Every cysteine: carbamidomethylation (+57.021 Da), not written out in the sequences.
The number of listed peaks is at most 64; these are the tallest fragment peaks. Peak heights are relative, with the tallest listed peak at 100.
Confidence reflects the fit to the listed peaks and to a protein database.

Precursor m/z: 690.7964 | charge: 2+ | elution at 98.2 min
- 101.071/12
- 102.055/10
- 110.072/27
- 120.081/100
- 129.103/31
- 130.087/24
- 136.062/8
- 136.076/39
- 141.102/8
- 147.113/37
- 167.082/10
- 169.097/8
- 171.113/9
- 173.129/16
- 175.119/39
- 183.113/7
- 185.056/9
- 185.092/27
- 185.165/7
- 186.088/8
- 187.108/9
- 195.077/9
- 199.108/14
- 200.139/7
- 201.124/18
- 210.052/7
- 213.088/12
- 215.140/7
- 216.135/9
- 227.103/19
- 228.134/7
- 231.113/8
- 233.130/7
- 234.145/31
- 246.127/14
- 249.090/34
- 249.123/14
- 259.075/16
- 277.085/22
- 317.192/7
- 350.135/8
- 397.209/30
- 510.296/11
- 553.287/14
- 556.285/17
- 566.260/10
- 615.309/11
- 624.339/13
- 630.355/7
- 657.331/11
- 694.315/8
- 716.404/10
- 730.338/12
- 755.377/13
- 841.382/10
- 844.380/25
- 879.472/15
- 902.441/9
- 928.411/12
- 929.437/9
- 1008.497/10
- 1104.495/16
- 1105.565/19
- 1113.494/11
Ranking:
#1 M(+15.99)ESDFMNLYSK - firm
Elemental formula: C59H89N13O21S2 | Calculated mass: 1379.5737 Da | Precursor mass error: +3.3 ppm | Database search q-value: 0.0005 | Protein: Phospholipase A2 (CELE_F35C11.5, Q20022) | Residues: 162-172 | Protein's organism: Caenorhabditis elegans | Order not shown by the fragments: M1-E2, S3-D4
Peaks accounted for: imm(E) = 102.055 | imm(F) = 120.081 | y1-H2O = 129.103 | y1-NH3 = 130.087 | imm(Y) = 136.076 | y1 = 147.113 | b2-CH4SO = 213.088 | y2-H2O = 216.135 | y2 = 234.145 | a2 = 249.090 | b2-H2O = 259.075 | b2 = 277.085 | internal SDF = 350.135 | y3 = 397.209 | y4 = 510.296 | y5 = 624.339 | y6 = 755.377 | y7 = 902.441 | y9 = 1104.495

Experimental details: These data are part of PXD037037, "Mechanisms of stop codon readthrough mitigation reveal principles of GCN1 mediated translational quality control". The study covers Caenorhabditis elegans and Homo sapiens. The sample was digested using trypsin. Instrument = Q Exactive HF; fragmentation = HCD.